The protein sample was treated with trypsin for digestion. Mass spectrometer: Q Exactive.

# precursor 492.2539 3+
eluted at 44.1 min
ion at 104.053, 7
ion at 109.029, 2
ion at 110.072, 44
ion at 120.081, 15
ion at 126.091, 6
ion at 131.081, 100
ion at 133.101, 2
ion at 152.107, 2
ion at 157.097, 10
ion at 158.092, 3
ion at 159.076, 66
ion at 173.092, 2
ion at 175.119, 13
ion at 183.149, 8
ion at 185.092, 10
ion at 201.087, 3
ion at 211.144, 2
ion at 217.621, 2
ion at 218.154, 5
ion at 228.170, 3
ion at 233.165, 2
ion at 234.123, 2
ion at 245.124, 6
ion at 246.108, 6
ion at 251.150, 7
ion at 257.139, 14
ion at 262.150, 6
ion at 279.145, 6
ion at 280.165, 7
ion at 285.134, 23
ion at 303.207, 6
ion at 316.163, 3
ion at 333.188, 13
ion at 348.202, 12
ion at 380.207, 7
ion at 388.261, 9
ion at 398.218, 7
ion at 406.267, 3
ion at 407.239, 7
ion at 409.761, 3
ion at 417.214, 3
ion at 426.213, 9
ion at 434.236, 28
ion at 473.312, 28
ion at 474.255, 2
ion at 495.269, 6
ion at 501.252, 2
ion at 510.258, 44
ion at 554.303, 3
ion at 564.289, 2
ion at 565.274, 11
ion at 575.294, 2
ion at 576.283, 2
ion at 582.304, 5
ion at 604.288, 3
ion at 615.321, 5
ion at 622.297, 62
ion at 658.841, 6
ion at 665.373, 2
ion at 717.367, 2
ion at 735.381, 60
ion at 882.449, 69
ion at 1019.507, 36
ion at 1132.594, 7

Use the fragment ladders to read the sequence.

The precursor's neutral mass is 1473.740 Da, given m/z 492.2539 and charge 3+.

We read the y series from the C-terminus, starting from water plus a proton (19.018):
y1 175.119: +156.101 = R
y2 262.150: +87.031 = S
y3 333.188: +71.038 = A
y4 434.236: +101.048 = T
y5 565.274: +131.038 = M
y6 622.297: +57.023 = G
y7 735.381: +113.084 = L/I
y8 882.449: +147.068 = F
y9 1019.507: +137.058 = H
y10 1132.594: +113.087 = L/I
From: last y ion; to: whole peptide (MH+); difference: 342.15 = residues left unassigned

b series | from N-terminus | start H+ (1.007):
b2 159.076: +158.069 = possibly A + S, or G + T (order not shown)
b3 246.108: +87.032 = S

b 246.108 plus y 1132.594 differs from the neutral mass plus two protons by 97.05 = P

What the steps support is [158.069 Da]SPLHFLGMTASR; they leave the rest open. L is written for L/I.

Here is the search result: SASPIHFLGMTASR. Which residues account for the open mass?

158.069 Da is SA, whose residues add up to 158.069.
Whole peptide: calculated 1473.740 Da, measured 1473.740.

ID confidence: almost certain
Peak identities:
* 131.081 = a2
* 882.449 = y8
* 159.076 = b2
* 622.297 = y6
* 735.381 = y7
* 110.072 = imm(H)
* 510.258 = y9++
* 1019.507 = y9
* 434.236 = y4
* 285.134 = internal-HF
* 120.081 = imm(F)
* 257.139 = internal-HF-CO
* 333.188 = y3
* 175.119 = y1
* 348.202 = internal-PIH
* 565.274 = y5
* 157.097 = internal-SP-CO
* 185.092 = internal-SP
* 183.149 = internal-PI-CO
* 398.218 = internal-IHF
* 251.150 = internal-IH
* 1132.594 = y10
* 104.053 = imm(M)
* 658.841 = y12++
* 245.124 = y2-NH3
* 262.150 = y2
* 246.108 = b3
* 495.269 = internal-PIHF
* 615.321 = y11++
* 316.163 = y3-NH3
* 604.288 = y6-H2O
* 158.092 = y1-NH3
* 211.144 = internal-PI
* 665.373 = internal-PIHFLG
* 173.092 = internal-TA
* 717.367 = y7-H2O
* 501.252 = y9-H2O++
* 217.621 = y4++
* 575.294 = b6-H2O